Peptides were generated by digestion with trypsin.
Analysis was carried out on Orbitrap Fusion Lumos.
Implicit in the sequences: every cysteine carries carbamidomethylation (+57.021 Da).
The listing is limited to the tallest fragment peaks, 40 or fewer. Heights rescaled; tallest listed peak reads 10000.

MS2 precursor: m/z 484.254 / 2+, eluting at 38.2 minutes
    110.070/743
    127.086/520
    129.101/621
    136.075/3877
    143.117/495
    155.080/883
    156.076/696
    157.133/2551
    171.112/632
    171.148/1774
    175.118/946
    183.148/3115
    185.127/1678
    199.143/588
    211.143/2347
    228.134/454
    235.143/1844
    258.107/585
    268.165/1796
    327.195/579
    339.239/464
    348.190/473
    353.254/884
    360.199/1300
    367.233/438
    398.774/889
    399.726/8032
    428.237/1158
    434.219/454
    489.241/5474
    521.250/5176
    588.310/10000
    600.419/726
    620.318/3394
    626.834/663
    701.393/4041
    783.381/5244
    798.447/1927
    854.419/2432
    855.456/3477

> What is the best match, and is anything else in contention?
LAYVSCVR
Est. probability: 99%

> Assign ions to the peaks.
136.075: imm(Y), 157.133: a2, 175.118: y1, 185.127: b2, 348.190: b3, 434.219: y3, 521.250: y4, 620.318: y5, 783.381: y6, 854.419: y7